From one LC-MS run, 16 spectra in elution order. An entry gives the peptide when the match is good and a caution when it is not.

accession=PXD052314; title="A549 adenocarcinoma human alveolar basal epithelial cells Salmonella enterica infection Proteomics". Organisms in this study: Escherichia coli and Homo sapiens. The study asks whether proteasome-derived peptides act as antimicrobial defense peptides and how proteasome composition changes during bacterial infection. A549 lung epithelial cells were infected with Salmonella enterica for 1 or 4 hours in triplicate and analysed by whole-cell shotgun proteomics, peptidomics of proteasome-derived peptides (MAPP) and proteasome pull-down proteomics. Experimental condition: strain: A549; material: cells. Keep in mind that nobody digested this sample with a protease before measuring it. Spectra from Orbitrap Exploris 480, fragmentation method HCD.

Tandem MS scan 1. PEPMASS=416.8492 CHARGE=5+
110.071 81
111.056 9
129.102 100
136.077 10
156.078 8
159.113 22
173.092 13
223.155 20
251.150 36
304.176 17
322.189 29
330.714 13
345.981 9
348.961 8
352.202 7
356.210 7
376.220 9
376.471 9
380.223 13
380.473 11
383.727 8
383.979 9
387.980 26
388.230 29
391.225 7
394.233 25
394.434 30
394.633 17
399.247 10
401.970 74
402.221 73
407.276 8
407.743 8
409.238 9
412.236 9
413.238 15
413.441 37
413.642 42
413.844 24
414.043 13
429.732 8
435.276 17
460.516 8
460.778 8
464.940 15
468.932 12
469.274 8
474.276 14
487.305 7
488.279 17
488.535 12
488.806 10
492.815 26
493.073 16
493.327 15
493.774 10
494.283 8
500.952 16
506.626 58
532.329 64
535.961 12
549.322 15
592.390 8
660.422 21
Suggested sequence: HLALKHRQGKNHKMRII (prob. 90%)
Mass error: -0.8 ppm | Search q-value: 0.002 | Protein match: 26S proteasome non-ATPase regulatory subunit 4 (PSMD4, P55036) | Organism: Homo sapiens | Measured neutral mass: 2079.210 Da | Residues the ladder does not order: H1-L2, H6-N11, M14-I17
What each peak is: y4 532.329; y5 +K 660.422; y5++ 330.714; y6++ +H 399.247; y12+++ 506.626; y13+++ +K 549.322; b2 +HL 251.150; b3 +A 322.189; b4 +L 435.276; b12+++ 474.276; b3-H2O 304.176; a2 223.155; a4 407.276; p-NH3^5 413.441; imm H 110.071; p-NH3^5 isotope 413.642; p-NH3^5 2nd isotope 413.844; p-NH3^5 3rd isotope 414.043

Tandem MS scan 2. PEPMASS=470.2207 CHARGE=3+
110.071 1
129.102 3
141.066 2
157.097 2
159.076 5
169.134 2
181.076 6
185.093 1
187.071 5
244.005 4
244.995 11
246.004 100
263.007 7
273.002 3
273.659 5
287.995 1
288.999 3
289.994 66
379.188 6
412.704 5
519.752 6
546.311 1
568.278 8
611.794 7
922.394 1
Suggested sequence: GESPVDYDGGRTR (prob. 90%)
Mass error: +1.7 ppm | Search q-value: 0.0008 | Protein match: Protein disulfide-isomerase A6 (PDIA6, Q15084) | Organism: Homo sapiens | Measured neutral mass: 1407.640 Da | Residues the ladder does not order: G1-E2, V5-D6, Y7-D8, G9-R13
What each peak is: y5 546.311; y5++ 273.659; y7++ +YD 412.704; y9++ +VD 519.752; y10++ +P 568.278; y10+++ 379.188; y11++ +S 611.794; b2 +GE 187.071; y8-NH3 922.394; a2 159.076

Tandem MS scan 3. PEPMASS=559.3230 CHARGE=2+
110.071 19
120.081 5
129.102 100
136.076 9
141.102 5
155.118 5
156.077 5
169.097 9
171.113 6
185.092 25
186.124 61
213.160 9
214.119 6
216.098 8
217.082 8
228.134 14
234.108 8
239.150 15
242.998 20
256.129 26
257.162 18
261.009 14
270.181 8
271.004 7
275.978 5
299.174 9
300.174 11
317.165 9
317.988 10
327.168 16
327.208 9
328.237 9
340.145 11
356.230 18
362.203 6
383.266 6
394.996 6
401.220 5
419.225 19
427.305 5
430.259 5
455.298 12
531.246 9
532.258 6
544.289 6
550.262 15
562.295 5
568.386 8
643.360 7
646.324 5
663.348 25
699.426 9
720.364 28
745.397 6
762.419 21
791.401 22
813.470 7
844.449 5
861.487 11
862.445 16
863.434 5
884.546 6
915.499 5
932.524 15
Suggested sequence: GKAVVLMGKNT (prob. 99%)
Mass error: -1.0 ppm | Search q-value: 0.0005 | Protein match: Large ribosomal subunit protein uL10 (RPLP0, P05388) | Organism: Homo sapiens | Measured neutral mass: 1116.631 Da | Residues the ladder does not order: G1-K2, N10-T11
What each peak is: y2 +NT 234.108; y3 +K 362.203; y4 +G 419.225; y5 +M 550.262; y6 +L 663.348; y7 +V 762.419; y8 +V 861.487; y9 +A 932.524; b2 +GK 186.124; b3 +A 257.162; b4 +V 356.230; b5 +V 455.298; b6 +L 568.386; b7 +M 699.426; b9 +GK 884.546; y2-H2O 216.098; y2-NH3 217.082; y4-H2O 401.220; y5-H2O 532.258; y6-NH3 646.324; y7-NH3 745.397; y9-NH3 915.499; b2-NH3 169.097; b3-H2O 239.150; a4 328.237; a5 427.305; internal AVV 270.181; internal MGK 317.165; internal AVVL 383.266

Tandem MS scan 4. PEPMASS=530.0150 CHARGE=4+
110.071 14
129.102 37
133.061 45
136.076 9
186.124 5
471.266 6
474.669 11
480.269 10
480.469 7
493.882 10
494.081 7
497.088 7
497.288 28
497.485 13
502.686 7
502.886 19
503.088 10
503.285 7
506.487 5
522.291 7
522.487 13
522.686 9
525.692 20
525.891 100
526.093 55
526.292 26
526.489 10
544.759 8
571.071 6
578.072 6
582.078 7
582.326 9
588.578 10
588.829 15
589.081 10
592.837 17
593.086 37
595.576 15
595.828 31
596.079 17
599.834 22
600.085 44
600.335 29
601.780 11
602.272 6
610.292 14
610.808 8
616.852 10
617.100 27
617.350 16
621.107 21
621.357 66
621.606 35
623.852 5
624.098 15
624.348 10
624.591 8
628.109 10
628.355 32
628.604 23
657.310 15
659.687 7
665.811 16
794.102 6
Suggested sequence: KENPRNFSDNQLQEGKNV (prob. 60%) or anything else (prob. 40%)
Measured neutral mass: 2116.031 Da
What each peak is: b9++ 544.759; b10++ +N 601.780; b11++ +Q 665.811; y6-NH3 657.310

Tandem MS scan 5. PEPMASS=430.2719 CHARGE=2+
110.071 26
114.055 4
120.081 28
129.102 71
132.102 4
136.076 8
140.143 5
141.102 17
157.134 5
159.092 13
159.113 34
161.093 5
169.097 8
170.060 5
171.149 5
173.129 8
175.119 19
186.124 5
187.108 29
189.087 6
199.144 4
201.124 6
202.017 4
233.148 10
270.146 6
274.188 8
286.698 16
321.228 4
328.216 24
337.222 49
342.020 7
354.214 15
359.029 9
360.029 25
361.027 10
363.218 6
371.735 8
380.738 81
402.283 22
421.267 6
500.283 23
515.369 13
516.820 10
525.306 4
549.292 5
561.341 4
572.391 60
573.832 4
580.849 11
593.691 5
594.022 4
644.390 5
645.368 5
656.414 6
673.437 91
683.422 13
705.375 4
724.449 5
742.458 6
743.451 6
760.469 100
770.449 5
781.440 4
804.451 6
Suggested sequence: VSTGLKVR (prob. 99%)
Mass error: +0.6 ppm | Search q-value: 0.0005 | Protein match: Elongation factor 2 (EEF2, P13639) | Organism: Homo sapiens | Measured neutral mass: 858.529 Da | Residues the ladder does not order: none
What each peak is: y1 +R 175.119; y2 +V 274.188; y3 +K 402.283; y4 +L 515.369; y5 +G 572.391; y5++ 286.698; y6 +T 673.437; y6++ 337.222; y7 +S 760.469; y7++ 380.738; b2 +VS 187.108; y6-NH3 656.414; y6-H2O++ 328.216; y7-H2O 742.458; y7-H2O++ 371.735; b2-H2O 169.097; b3-H2O 270.146; a2 159.113; p-H2O++ 421.267; internal ST-CO 161.093; internal ST 189.087

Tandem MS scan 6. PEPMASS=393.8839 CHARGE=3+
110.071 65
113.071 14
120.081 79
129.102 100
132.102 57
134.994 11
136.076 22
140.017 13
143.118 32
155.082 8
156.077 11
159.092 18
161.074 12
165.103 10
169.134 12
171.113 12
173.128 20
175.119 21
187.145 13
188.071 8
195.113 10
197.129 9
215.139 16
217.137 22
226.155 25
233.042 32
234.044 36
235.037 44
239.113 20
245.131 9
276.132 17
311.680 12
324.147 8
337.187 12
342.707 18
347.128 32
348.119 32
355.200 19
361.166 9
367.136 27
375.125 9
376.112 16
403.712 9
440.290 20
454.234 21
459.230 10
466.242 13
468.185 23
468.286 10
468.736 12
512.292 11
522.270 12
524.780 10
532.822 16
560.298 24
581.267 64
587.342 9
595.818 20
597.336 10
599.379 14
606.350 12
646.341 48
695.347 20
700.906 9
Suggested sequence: LTHNDPKELL (prob. 99%)
Mass error: +0.3 ppm | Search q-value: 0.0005 | Protein match: Glutamate--cysteine ligase regulatory subunit (GCLM, P48507) | Organism: Homo sapiens | Measured neutral mass: 1178.630 Da | Residues the ladder does not order: L1-T2, H3-N4, P6-K7, E8-L9
What each peak is: y1 +L 132.102; y5 599.379; b2 +LT 215.139; b4 +HN 466.242; b5 +D 581.267; b7++ +PK 403.712; b9++ +EL 524.780; b2-H2O 197.129; b8-H2O++ 459.230; a2 187.145; internal PKE-H2O 337.187; internal PKE 355.200; internal HND 367.136; internal THND 468.185; internal PKEL 468.286; imm H 110.071

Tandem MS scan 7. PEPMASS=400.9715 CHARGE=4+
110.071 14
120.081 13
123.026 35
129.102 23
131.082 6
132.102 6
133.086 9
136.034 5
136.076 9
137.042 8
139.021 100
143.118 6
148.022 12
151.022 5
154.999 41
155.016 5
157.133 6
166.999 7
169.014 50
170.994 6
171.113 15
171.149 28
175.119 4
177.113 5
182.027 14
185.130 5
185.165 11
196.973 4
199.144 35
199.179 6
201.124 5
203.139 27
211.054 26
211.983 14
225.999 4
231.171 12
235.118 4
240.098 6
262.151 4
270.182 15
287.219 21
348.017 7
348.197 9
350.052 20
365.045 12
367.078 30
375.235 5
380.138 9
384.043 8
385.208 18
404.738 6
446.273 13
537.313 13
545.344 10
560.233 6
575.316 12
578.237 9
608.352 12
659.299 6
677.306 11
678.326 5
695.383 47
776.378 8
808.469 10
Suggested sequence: QMHPTVVISAYRKA (prob. 90%)
Mass error: +0.8 ppm | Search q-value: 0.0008 | Protein match: T-complex protein 1 subunit gamma (CCT3, P49368) | Organism: Homo sapiens | Measured neutral mass: 1599.857 Da | Residues the ladder does not order: Q1-V7, Y11-A14
What each peak is: y4 537.313; y5 +A 608.352; y6 +S 695.383; y6++ 348.197; y7 +I 808.469; y7++ 404.738; y2-NH3 201.124; b3-NH3 380.138; b5-NH3 578.237; b6-NH3 677.306; b7-NH3 776.378; imm H 110.071; imm Y 136.076

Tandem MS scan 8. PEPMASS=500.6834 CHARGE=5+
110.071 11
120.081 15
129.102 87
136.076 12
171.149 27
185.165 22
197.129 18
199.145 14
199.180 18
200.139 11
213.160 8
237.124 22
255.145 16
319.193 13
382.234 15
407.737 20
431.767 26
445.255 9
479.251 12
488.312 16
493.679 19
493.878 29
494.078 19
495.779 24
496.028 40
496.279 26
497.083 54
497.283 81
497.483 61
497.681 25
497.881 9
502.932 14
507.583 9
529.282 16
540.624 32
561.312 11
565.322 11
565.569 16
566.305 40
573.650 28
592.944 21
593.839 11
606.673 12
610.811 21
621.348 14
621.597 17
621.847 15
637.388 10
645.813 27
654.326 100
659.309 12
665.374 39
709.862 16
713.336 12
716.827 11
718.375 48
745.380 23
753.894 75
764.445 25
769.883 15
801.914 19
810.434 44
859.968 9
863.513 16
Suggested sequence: QLQRGVVVLAKSYNEQRIRQN (prob. 90%)
Mass error: -0.9 ppm | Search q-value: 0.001 | Measured neutral mass: 2498.381 Da | Residues the ladder does not order: Q1-V6, N14-E15, Q16-N21
What each peak is: y6++ 407.737; y8++ +NE 529.282; y9++ +Y 610.811; y10++ +S 654.326; y11++ +K 718.375; y11+++ 479.251; y12++ +A 753.894; y12+++ 502.932; y13++ +L 810.434; y13+++ 540.624; y14++ +V 859.968; y14+++ 573.650; y15+++ +V 606.673; y10-NH3++ 645.813; y11-NH3++ 709.862; y12-NH3++ 745.380; b4-NH3++ 255.145; b5-H2O 565.322; b5-NH3 566.305; b6-NH3 665.374; b7-NH3 764.445; b7-H2O++ 382.234; b8-NH3 863.513; b8-H2O++ 431.767; b9-H2O++ 488.312; p-H2O^5 497.083; p-NH3^5 497.283; internal VV-CO 171.149; internal VL-CO 185.165; internal VV 199.145; internal AK 200.139; internal VL 213.160; imm Y 136.076; p-NH3^5 isotope 497.483; p-NH3^5 2nd isotope 497.681; p-NH3^5 3rd isotope 497.881

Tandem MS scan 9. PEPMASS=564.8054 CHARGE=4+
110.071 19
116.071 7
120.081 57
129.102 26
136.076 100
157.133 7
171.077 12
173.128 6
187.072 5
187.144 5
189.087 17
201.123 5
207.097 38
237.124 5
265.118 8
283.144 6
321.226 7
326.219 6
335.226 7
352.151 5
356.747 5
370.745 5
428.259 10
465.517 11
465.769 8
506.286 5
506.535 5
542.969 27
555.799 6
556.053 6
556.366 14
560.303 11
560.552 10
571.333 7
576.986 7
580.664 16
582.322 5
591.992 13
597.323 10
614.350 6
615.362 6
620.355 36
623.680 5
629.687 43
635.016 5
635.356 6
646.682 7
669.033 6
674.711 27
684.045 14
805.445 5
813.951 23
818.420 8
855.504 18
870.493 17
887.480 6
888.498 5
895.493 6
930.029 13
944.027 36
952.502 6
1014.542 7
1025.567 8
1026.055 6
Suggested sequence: AIRSKIADGSVKREDIFYTS (prob. 90%)
Mass error: +0.7 ppm | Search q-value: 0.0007 | Measured neutral mass: 2255.192 Da | Residues the ladder does not order: A1-S4, G9-D15, T19-S20
What each peak is: y2 +TS 207.097; b4 428.259; b5 +K 556.366; b6++ +I 335.226; b7++ +A 370.745; b8 +D 855.504; b15++ 813.951; b15+++ 542.969; b16++ +I 870.493; b16+++ 580.664; b17++ +F 944.027; b17+++ 629.687; b18++ +Y 1025.567; b18+++ 684.045; y2-H2O 189.087; y3-H2O 352.151; b6-H2O++ 326.219; b9-NH3 895.493; b15-NH3++ 805.445; a2 157.133; p-H2O++++ 560.303; p-NH3++++ 560.552; internal AD 187.072; internal YT-CO 237.124; internal YT 265.118; imm F 120.081; imm Y 136.076

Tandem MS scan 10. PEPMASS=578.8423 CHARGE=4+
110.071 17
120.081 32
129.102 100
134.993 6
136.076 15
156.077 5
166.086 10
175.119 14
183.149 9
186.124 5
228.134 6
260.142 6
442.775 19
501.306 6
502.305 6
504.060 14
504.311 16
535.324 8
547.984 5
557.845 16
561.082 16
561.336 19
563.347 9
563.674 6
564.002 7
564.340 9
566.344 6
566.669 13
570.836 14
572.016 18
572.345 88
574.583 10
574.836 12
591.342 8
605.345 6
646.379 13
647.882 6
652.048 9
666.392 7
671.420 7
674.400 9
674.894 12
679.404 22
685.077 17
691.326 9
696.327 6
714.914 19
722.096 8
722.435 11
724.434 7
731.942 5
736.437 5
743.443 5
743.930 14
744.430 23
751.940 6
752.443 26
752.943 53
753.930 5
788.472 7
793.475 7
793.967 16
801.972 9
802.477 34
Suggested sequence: MKVFVTRRIPAEGRVALARAA (prob. 90%)
Mass error: -1.0 ppm | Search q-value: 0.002 | Protein match: Glyoxylate reductase/hydroxypyruvate reductase (GRHPR, Q9UBQ7) | Organism: Homo sapiens | Measured neutral mass: 2311.340 Da | Residues the ladder does not order: M1-K2, F4-V5, T6-R8, P10-E12, G13-R14, A16-A21
What each peak is: y6 572.345; y7 +V 671.420; y9++ +GR 442.775; y12++ +PAE 591.342; y13++ +I 647.882; y18+++ 652.048; y19+++ +V 685.077; b2 +MK 260.142; b5 +VFV 605.345; b9++ 566.344; b12++ +PAE 714.914; b14+++ +GR 547.984; p-NH3++++ 574.583; imm F 120.081; p-NH3++++ isotope 574.836

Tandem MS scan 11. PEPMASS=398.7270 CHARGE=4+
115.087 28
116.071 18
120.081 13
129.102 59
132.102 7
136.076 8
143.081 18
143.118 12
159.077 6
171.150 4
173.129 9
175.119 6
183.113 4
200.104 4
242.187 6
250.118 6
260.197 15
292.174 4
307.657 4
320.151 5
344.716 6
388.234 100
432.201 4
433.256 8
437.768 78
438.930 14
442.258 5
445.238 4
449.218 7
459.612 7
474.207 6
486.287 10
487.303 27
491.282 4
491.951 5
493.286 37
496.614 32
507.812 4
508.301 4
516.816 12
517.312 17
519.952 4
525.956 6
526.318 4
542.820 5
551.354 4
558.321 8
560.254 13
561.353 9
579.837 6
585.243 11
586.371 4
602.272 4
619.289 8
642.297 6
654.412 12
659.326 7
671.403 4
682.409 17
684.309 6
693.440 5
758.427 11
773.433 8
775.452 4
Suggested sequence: NYRGQVVSLIRMR (prob. 99%)
Mass error: +0.8 ppm | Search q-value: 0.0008 | Protein match: Calpain-1 catalytic subunit (CAPN1, P07384) | Organism: Homo sapiens | Measured neutral mass: 1590.879 Da | Residues the ladder does not order: G4-Q5, L9-M12
What each peak is: y1 +R 175.119; y5++ 344.716; y6 +S 775.452; y6++ 388.234; y7++ +V 437.768; y8++ +V 487.303; y10++ +GQ 579.837; y11+++ +R 438.930; y12+++ +Y 493.286; b5 619.289; y3-NH3 445.238; y4-NH3 558.321; y5-NH3 671.403; y6-NH3 758.427; y9-NH3++ 542.820; b4-NH3 474.207; b5-NH3 602.272; a2 250.118; imm Y 136.076

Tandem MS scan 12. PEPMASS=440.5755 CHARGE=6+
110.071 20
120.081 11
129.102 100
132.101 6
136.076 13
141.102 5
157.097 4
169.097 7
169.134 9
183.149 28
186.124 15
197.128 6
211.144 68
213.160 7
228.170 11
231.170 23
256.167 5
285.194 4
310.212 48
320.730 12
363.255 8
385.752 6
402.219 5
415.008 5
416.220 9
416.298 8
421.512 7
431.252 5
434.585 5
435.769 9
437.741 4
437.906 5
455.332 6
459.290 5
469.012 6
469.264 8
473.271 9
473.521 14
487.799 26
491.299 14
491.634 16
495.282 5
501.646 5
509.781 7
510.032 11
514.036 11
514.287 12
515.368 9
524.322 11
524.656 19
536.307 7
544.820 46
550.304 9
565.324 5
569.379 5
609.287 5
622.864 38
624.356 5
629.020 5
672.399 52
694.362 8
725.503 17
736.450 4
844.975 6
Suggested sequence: RAISHEHSPSDLEAHFVPLVKRL (prob. 90%)
Mass error: -1.7 ppm | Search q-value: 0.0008 | Protein match: Serine/threonine-protein phosphatase 2A 65 kDa regulatory subunit A alpha isoform (PPP2R1A, P30153) | Organism: Homo sapiens | Measured neutral mass: 2637.409 Da | Residues the ladder does not order: R1-H5, S8-D11, L12-V17, P18-L19, K21-R22
What each peak is: y1 +L 132.101; y3 +KR 416.298; y4 +V 515.368; y6 +PL 725.503; y6++ 363.255; b5 565.324; b6 +E 694.362; b7++ +H 416.220; b11++ 609.287; p-NH3^6 437.741; imm H 110.071; imm F 120.081; p-NH3^6 isotope 437.906

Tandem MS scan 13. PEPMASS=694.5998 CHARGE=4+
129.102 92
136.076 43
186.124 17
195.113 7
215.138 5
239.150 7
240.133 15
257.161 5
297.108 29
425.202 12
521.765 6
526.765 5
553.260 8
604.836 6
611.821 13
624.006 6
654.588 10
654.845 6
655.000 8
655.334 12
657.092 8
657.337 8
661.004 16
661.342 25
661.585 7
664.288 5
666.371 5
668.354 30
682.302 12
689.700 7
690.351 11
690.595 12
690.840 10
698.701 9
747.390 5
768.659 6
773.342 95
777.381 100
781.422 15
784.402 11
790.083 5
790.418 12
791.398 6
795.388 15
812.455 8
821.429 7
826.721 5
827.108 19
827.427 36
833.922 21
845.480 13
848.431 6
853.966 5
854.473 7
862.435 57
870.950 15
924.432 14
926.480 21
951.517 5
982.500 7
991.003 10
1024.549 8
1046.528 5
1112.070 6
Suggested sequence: SGEVREDLRLPEGDLGKEIEQKYD (prob. 90%)
Mass error: -0.8 ppm | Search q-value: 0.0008 | Protein match: Eukaryotic translation initiation factor 5A-1 (EIF5A, P63241) | Organism: Homo sapiens | Measured neutral mass: 2774.370 Da | Residues the ladder does not order: S1-D7, L8-R9, L10-D14, Y23-D24
What each peak is: y2 +YD 297.108; y3 +K 425.202; y4 +Q 553.260; y5 +E 682.302; y6 +I 795.388; y7 +E 924.432; y8++ +K 526.765; y10++ +LG 611.821; y17+++ 668.354; b7 773.342; b9++ +LR 521.765; b14++ 777.381; b15++ +L 833.922; b16++ +G 862.435; b17++ +K 926.480; b18++ +E 991.003; b18+++ 661.004; b19+++ +I 698.701; b20++ +E 1112.070; b21+++ +Q 784.402; y5-H2O 664.288; b18-NH3++ 982.500; p-NH3++++ 690.351; internal GK 186.124; internal QK 257.161; imm Y 136.076; b18+++ isotope 661.342

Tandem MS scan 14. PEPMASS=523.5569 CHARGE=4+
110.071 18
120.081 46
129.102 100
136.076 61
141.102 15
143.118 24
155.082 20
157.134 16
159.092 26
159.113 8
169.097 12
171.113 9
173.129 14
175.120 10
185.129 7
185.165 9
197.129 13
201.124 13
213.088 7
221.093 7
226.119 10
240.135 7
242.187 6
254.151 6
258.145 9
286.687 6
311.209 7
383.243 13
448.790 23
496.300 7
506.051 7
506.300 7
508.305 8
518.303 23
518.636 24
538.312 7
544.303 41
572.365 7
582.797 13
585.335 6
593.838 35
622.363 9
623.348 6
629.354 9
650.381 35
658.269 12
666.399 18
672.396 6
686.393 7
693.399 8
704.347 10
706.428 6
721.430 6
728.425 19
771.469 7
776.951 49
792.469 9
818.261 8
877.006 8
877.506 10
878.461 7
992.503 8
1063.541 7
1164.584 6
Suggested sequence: APGISLPGVLVGNKTDLAGRR (prob. 99%)
Mass error: +1.2 ppm | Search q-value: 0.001 | Protein match: Intraflagellar transport protein 27 homolog (IFT27, Q9BW83) | Organism: Homo sapiens | Measured neutral mass: 2090.198 Da | Residues the ladder does not order: A1-P2, S5-L6, G12-D16, L17-R20
What each peak is: y1 +R 175.120; y5 572.365; y5++ 286.687; y10++ 544.303; y11++ +V 593.838; y12++ +L 650.381; y14++ +GV 728.425; y15++ +P 776.951; y15+++ 518.303; y17++ +SL 877.006; b2 +AP 169.097; b3 +G 226.119; b8 693.399; b9 +V 792.469; a2 141.102; internal GIS-H2O 240.135; internal PGV 254.151; internal GIS 258.145; y15+++ isotope 518.636; y17++ isotope 877.506

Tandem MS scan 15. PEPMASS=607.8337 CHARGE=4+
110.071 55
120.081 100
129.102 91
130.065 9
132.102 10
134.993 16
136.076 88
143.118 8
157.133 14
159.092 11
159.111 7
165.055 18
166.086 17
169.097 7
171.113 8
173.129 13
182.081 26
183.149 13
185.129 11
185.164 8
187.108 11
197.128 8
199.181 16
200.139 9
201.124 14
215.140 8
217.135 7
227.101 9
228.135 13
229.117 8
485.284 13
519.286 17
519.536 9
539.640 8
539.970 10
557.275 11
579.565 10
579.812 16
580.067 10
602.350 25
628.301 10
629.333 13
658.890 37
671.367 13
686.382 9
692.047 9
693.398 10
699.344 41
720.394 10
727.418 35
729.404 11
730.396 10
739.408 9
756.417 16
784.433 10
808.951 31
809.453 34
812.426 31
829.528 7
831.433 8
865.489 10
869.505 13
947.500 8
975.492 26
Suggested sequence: AREAEAAIYHLQLFEELRRL (prob. 90%)
Mass error: +1.4 ppm | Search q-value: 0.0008 | Protein match: Pyruvate kinase PKM (PKM, P14618) | Organism: Homo sapiens | Measured neutral mass: 2427.306 Da | Residues the ladder does not order: A1-E5, Q12-R19
What each peak is: y1 +L 132.102; y9++ 602.350; y10++ +L 658.890; y11++ +H 727.418; y11+++ 485.284; y12++ +Y 808.951; y12+++ 539.640; y13++ +I 865.489; b5 557.275; b6 +A 628.301; b7 +A 699.344; b8 +I 812.426; b9 +Y 975.492; a8 784.433; a9 947.500; internal AI-CO 157.133; internal AI 185.129; imm H 110.071; imm F 120.081; imm Y 136.076; y12+++ isotope 539.970; y12++ isotope 809.453

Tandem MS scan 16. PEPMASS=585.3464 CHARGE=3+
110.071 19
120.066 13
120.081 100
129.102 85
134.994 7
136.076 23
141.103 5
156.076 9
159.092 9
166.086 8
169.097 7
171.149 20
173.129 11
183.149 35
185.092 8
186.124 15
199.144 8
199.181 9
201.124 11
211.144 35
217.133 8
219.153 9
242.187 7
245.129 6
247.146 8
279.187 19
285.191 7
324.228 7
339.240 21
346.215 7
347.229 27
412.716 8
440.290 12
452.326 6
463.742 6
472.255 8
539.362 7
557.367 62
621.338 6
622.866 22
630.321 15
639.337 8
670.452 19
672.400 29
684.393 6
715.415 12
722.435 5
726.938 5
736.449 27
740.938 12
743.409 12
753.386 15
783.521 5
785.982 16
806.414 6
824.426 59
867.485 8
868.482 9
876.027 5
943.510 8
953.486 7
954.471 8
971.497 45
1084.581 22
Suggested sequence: TSLHSLNAFLLPIKTV (prob. 99%)
Mass error: +2.0 ppm | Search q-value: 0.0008 | Protein match: GMP synthase [glutamine-hydrolyzing] (GMPS, P49915) | Organism: Homo sapiens | Measured neutral mass: 1753.017 Da | Residues the ladder does not order: T1-L3, H4-L6, P12-I13, K14-V16
What each peak is: y3 +KTV 347.229; y5 +PI 557.367; y5++ 279.187; y6 +L 670.452; y7 +L 783.521; y13++ 726.938; b6 639.337; b7 +N 753.386; b8 +A 824.426; b8++ 412.716; b9 +F 971.497; b10 +L 1084.581; y2-H2O 201.124; y5-H2O 539.362; b6-H2O 621.338; b8-H2O 806.414; b9-H2O 953.486; b9-NH3 954.471; internal LP-CO 183.149; internal LP 211.144; internal IK 242.187; internal LLP 324.228; internal PIK 339.240; internal LPIK 452.326; imm H 110.071; imm F 120.081